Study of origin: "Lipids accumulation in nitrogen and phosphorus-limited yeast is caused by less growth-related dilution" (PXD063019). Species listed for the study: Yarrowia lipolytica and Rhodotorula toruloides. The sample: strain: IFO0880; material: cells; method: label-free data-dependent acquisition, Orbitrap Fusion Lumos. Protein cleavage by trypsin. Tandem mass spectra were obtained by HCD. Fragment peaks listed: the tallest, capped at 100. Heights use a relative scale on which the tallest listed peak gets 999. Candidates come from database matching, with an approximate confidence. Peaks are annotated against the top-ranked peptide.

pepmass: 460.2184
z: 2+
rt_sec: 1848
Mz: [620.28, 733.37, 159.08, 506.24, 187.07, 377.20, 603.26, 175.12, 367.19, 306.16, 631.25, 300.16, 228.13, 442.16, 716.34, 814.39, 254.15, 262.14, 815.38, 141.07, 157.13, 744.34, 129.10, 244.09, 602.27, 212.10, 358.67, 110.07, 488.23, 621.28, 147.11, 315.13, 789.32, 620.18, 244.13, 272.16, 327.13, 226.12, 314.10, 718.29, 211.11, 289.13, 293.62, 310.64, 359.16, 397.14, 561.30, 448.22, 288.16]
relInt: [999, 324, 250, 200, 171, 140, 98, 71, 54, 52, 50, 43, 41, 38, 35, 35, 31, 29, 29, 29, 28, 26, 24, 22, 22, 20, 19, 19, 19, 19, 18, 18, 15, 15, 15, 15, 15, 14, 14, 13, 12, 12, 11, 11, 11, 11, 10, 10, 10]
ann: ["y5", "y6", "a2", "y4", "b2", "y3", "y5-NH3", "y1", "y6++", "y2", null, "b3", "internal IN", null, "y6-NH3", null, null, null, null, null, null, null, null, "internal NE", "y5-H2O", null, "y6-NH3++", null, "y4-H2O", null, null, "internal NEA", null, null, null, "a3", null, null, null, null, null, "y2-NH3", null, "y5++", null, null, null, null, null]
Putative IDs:
1) DAINEAMR [secure, 99%]
Molecular formula: C36H62N12O14S; Precursor mass error: -0.7 ppm; Backbone bonds with an ion: 6 of 7; Neutral mass: 918.422 Da